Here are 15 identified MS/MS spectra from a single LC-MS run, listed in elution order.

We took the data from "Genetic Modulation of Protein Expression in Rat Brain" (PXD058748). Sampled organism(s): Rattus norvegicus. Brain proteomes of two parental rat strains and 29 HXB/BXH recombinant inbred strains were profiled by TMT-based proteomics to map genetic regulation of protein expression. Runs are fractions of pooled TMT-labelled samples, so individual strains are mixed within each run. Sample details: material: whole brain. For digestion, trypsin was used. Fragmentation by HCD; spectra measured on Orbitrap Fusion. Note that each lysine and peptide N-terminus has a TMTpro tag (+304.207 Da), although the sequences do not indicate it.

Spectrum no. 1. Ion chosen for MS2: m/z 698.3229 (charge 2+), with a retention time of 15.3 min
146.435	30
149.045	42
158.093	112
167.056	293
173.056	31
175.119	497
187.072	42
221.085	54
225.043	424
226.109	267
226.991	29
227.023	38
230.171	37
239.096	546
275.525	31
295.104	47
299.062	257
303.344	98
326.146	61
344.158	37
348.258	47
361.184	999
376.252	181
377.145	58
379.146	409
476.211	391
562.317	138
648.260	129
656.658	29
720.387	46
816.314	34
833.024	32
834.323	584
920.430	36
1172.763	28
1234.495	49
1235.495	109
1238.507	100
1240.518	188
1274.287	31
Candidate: AADGEGDDGER, 0.99
Theoretical neutral mass: 1394.6235 Da
Mass error: +5.6 ppm
Cleavages seen: 6 of 10
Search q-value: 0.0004
Organism: Rattus norvegicus
Observed mass: 1394.631 Da
Annotated peaks:
158.093	y1-NH3
173.056	internal DG
175.119	y1
187.072	internal AD
344.158	y3-NH3
348.258	a1
361.184	y3
376.252	b1
476.211	y4
562.317	b3
648.260	y6
816.314	y8-H2O
834.323	y8
920.430	b7

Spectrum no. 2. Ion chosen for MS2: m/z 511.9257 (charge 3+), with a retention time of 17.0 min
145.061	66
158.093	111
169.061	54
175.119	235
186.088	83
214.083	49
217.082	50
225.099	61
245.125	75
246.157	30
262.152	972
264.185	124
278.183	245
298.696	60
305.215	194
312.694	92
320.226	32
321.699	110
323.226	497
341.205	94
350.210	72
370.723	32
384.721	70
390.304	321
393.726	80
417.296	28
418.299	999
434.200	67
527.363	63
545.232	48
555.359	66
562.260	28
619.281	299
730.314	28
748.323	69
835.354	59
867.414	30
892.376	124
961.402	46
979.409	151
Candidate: LHSGSEGQGDSR, 0.99
Theoretical neutral mass: 1532.7504 Da
Mass error: +3.2 ppm
Cleavages seen: 10 of 11
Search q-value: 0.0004
Observed mass: 1532.755 Da
Annotated peaks:
145.061	internal SG
158.093	y1-NH3
175.119	y1
186.088	internal GQ
217.082	internal SE
225.099	internal HS
245.125	y2-NH3
262.152	y2
278.183	b2^2
305.215	whole tag
312.694	b3-H2O^2
321.699	b3^2
341.205	b4-H2O^2
350.210	b4^2
384.721	b5-H2O^2
390.304	a1
393.726	b5^2
418.299	b1
434.200	y4
527.363	a2
545.232	y5-NH3
555.359	b2
562.260	y5
619.281	y6
730.314	y7-H2O
748.323	y7
835.354	y8
892.376	y9
961.402	y10-H2O
979.409	y10

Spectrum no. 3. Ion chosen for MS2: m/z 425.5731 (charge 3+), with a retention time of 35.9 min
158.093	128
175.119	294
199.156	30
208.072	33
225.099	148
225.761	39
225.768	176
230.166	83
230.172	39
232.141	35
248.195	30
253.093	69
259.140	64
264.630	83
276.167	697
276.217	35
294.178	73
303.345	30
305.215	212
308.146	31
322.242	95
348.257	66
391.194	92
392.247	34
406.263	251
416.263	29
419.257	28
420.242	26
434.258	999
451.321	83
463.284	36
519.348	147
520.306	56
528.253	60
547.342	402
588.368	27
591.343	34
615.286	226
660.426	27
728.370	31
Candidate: EIISHDTR, 0.99
Theoretical neutral mass: 1273.6951 Da
Mass error: +1.9 ppm
Cleavages seen: 7 of 7
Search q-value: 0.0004
Organism: Rattus norvegicus
Observed mass: 1273.697 Da
Annotated peaks:
158.093	y1-NH3
175.119	y1
225.099	internal SH
253.093	internal HD
259.140	y2-NH3
264.630	y4^2
276.167	y2
305.215	whole tag
308.146	y5^2
391.194	y3
406.263	a1
434.258	b1
519.348	a2
528.253	y4
547.342	b2
615.286	y5
660.426	b3
728.370	y6

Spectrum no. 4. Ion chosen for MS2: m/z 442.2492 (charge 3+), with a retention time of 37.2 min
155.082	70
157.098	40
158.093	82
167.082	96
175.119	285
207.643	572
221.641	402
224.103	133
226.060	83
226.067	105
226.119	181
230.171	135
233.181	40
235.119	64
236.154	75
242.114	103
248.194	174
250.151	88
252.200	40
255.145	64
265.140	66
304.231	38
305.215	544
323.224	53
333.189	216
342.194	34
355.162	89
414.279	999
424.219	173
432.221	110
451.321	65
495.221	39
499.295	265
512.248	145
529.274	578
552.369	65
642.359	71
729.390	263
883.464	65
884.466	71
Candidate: HGPSLPQER, 0.99
Theoretical neutral mass: 1323.7220 Da
Mass error: +2.9 ppm
Cleavages seen: 7 of 8
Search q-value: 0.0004
Observed mass: 1323.726 Da
Annotated peaks:
155.082	internal GP
158.093	y1-NH3
175.119	y1
221.641	b1^2
224.103	internal GPS-H2O
226.119	internal PQ
242.114	internal GPS
250.151	b2^2
265.140	y4^2
305.215	whole tag
333.189	b4-H2O^2
342.194	b4^2
355.162	internal PQE
414.279	a1
432.221	y3
499.295	b2
512.248	y4-NH3
529.274	y4
642.359	y5
729.390	y6
883.464	y8
884.466	y8 M+1

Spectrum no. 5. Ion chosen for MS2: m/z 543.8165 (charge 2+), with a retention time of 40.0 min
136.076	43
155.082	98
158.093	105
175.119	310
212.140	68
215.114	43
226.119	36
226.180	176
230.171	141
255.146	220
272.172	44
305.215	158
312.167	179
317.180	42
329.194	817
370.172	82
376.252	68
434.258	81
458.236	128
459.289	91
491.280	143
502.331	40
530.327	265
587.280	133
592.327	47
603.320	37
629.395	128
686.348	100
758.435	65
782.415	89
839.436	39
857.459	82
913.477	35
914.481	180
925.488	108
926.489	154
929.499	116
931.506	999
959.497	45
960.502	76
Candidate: PGAVEGPR, 0.98
Theoretical neutral mass: 1085.6154 Da
Mass error: +2.8 ppm
Cleavages seen: 6 of 7
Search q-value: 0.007
Organism: Rattus norvegicus
Observed mass: 1085.618 Da
Annotated peaks:
155.082	internal GP
158.093	y1-NH3
175.119	y1
255.146	y2-NH3
272.172	y2
305.215	whole tag
312.167	y3-NH3
329.194	y3
458.236	y4
459.289	b2
502.331	a3
530.327	b3
629.395	b4
758.435	b5

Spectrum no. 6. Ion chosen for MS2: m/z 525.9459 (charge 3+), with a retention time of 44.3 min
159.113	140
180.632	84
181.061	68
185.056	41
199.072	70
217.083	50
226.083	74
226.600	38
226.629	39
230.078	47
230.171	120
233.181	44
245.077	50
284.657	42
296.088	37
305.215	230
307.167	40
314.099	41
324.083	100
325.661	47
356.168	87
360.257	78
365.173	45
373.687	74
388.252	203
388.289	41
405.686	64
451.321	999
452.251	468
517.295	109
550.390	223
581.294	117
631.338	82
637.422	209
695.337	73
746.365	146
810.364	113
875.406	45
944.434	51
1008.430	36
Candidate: M(ox)ENDESVK, 0.99
Theoretical neutral mass: 1574.8107 Da
Mass error: +3.3 ppm
Cleavages seen: 7 of 7
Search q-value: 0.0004
Observed mass: 1574.816 Da
Annotated peaks:
199.072	internal ES-H2O
217.083	internal ES
230.078	internal ND
245.077	internal DE
305.215	whole tag
451.321	y1
452.251	b1
517.295	b2-CH4SO
550.390	y2
581.294	b2
631.338	b3-CH4SO
637.422	y3
695.337	b3
746.365	b4-CH4SO
810.364	b4
875.406	b5-CH4SO
1008.430	b6-H2O

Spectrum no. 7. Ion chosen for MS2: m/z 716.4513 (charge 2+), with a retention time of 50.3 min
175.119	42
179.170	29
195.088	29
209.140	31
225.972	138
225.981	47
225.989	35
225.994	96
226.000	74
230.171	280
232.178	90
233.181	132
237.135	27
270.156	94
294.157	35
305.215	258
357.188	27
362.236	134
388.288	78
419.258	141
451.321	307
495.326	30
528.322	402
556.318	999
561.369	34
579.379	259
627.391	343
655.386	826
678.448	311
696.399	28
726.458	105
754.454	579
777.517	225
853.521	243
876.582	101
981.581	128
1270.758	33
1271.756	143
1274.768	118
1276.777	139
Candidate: GGHVVVQK, 0.99
Theoretical neutral mass: 1430.8855 Da
Mass error: +1.8 ppm
Cleavages seen: 7 of 7
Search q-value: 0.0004
Organism: Rattus norvegicus
Observed mass: 1430.888 Da
Annotated peaks:
195.088	internal GH
209.140	internal HV-CO
237.135	internal HV
294.157	internal GHV
305.215	whole tag
362.236	b1
419.258	b2
451.321	y1
528.322	a3
556.318	b3
561.369	y2-H2O
579.379	y2
627.391	a4
655.386	b4
678.448	y3
726.458	a5
754.454	b5
777.517	y4
853.521	b6
876.582	y5
981.581	b7

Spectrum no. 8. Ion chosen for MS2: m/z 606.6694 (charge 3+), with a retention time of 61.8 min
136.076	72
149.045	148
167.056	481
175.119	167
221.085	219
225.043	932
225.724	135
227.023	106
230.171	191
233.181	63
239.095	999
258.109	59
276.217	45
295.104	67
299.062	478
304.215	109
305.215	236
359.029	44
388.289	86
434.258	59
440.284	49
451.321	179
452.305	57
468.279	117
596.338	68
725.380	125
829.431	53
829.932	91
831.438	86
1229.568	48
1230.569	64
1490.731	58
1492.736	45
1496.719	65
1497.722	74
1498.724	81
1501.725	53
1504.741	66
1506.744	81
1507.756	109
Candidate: YQEIEEDRK, 0.90
Theoretical neutral mass: 1816.9816 Da
Mass error: +2.6 ppm
Cleavages seen: 5 of 8
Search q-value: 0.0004
Observed mass: 1816.986 Da
Annotated peaks:
136.076	imm(Y)
304.215	y2^2
305.215	whole tag
440.284	a1
451.321	y1
468.279	b1
596.338	b2
725.380	b3

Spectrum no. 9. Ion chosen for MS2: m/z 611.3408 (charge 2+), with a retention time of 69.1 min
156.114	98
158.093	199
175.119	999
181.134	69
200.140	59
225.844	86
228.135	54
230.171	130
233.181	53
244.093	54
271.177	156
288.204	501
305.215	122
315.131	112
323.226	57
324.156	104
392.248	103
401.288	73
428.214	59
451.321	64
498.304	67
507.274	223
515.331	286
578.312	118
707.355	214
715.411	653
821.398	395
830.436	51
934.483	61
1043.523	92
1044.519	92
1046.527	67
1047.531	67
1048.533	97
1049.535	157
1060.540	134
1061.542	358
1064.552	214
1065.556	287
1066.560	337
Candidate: SDAENLLR, 0.99
Theoretical neutral mass: 1220.6686 Da
Mass error: -1.2 ppm
Cleavages seen: 7 of 7
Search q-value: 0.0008
Organism: Rattus norvegicus
Observed mass: 1220.667 Da
Annotated peaks:
158.093	y1-NH3
175.119	y1
200.140	internal NL-CO
228.135	internal NL
244.093	internal EN
271.177	y2-NH3
288.204	y2
305.215	whole tag
315.131	internal AEN
392.248	b1
401.288	y3
428.214	internal AENL
498.304	y4-NH3
507.274	b2
515.331	y4
578.312	b3
707.355	b4
715.411	y6
821.398	b5
830.436	y7
934.483	b6

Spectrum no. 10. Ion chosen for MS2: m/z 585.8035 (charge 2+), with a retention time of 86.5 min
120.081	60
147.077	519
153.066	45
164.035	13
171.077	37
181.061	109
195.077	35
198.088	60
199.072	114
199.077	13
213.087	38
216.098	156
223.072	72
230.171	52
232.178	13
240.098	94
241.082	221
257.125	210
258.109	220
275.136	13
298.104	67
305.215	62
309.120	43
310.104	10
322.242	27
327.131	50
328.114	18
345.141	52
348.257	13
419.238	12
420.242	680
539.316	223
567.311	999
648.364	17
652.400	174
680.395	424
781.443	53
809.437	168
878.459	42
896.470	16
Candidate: DFLESQQ, 0.99
Theoretical neutral mass: 1169.5889 Da
Mass error: +3.0 ppm
Cleavages seen: 6 of 6
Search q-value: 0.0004
Organism: Rattus norvegicus
Observed mass: 1169.592 Da
Annotated peaks:
120.081	imm(F)
147.077	y1
198.088	internal SQ-H2O
216.098	internal SQ
257.125	y2-H2O
258.109	y2-NH3
275.136	y2
305.215	whole tag
345.141	y3-NH3
420.242	b1
539.316	a2
567.311	b2
652.400	a3
680.395	b3
781.443	a4
809.437	b4
878.459	b5-H2O
896.470	b5

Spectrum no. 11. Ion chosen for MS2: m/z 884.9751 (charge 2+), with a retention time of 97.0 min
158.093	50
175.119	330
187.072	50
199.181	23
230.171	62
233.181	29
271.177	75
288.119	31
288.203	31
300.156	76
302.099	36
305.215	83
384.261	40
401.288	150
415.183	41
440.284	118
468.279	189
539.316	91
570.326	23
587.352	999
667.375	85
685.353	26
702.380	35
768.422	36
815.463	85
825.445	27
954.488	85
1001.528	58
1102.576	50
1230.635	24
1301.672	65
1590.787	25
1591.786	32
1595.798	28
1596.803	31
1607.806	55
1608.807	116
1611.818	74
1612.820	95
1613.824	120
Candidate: YAQTGEIDGELLR, 0.99
Theoretical neutral mass: 1767.9328 Da
Mass error: +1.6 ppm
Cleavages seen: 11 of 12
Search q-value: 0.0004
Organism: Rattus norvegicus
Observed mass: 1767.936 Da
Annotated peaks:
158.093	y1-NH3
175.119	y1
187.072	internal GE
271.177	y2-NH3
288.119	internal TGE
288.203	y2
300.156	internal GEI
302.099	internal DGE
305.215	whole tag
384.261	y3-NH3
401.288	y3
415.183	internal GEID
440.284	a1
468.279	b1
539.316	b2
570.326	y5-NH3
587.352	y5
667.375	b3
685.353	y6-NH3
702.380	y6
768.422	b4
815.463	y7
825.445	b5
954.488	b6
1001.528	y9
1102.576	y10
1230.635	y11
1301.672	y12

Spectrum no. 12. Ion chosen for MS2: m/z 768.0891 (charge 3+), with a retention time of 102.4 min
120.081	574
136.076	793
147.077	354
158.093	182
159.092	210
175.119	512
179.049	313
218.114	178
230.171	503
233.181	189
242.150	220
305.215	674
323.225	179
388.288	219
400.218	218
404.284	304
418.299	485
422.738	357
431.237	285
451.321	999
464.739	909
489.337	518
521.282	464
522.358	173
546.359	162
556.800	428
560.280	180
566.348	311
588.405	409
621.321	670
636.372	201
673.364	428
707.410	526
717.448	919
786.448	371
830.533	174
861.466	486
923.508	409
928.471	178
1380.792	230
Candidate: LAVEISGNYQHLLEQQR, 0.99
Theoretical neutral mass: 2301.2402 Da
Mass error: +2.3 ppm
Cleavages seen: 11 of 16
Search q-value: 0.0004
Observed mass: 2301.245 Da
Annotated peaks:
136.076	imm(Y)
158.093	y1-NH3
175.119	y1
305.215	whole tag
418.299	b1
431.237	y3
489.337	b2
560.280	y4
588.405	b3
673.364	y5
717.448	b4
786.448	y6
830.533	b5
923.508	y7

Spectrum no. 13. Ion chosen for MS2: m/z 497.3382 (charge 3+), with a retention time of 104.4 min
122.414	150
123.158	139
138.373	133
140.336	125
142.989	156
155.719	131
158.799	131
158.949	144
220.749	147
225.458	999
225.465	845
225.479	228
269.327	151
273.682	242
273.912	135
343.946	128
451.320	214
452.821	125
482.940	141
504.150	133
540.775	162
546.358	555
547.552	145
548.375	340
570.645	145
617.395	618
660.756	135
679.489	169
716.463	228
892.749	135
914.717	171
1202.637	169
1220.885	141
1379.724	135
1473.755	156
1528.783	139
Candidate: QLAILVPK, 0.95
Theoretical neutral mass: 1488.9889 Da
Mass error: +2.6 ppm
Cleavages seen: 4 of 7
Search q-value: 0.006
Observed mass: 1488.993 Da
Annotated peaks:
451.320	y1
546.358	b2
548.375	y2
617.395	b3

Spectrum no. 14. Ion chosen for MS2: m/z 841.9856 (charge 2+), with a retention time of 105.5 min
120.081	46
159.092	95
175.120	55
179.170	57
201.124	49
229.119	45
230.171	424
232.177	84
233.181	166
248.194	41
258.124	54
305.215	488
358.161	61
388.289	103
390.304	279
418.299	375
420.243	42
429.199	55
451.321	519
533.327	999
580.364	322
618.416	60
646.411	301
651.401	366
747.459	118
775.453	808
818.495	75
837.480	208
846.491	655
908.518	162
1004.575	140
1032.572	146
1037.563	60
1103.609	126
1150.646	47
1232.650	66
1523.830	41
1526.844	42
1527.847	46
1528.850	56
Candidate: LDLEAWAEK, 0.99
Theoretical neutral mass: 1681.9536 Da
Mass error: +1.8 ppm
Cleavages seen: 8 of 8
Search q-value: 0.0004
Organism: Rattus norvegicus
Observed mass: 1681.957 Da
Annotated peaks:
159.092	imm(W)
201.124	internal DL-CO
229.119	internal DL
258.124	internal AW
305.215	whole tag
358.161	internal DLE
390.304	a1
418.299	b1
429.199	internal DLEA
451.321	y1
533.327	b2
580.364	y2
618.416	a3
646.411	b3
651.401	y3
747.459	a4
775.453	b4
818.495	a5
837.480	y4
846.491	b5
908.518	y5
1004.575	a6
1032.572	b6
1037.563	y6
1103.609	b7
1150.646	y7
1232.650	b8

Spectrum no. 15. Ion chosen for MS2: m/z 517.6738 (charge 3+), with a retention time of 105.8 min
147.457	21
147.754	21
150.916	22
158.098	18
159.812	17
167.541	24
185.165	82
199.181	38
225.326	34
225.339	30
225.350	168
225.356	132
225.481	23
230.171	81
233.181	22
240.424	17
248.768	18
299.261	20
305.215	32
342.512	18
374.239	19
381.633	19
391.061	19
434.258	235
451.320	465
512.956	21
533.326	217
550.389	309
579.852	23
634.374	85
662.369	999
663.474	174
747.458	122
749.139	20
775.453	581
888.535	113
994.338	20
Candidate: EVELILVK, 0.99
Theoretical neutral mass: 1549.9940 Da
Mass error: +3.6 ppm
Cleavages seen: 7 of 7
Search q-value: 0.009
Organism: Rattus norvegicus
Observed mass: 1550.000 Da
Annotated peaks:
305.215	whole tag
434.258	b1
451.320	y1
533.326	b2
550.389	y2
634.374	a3
662.369	b3
663.474	y3
747.458	a4
775.453	b4
888.535	b5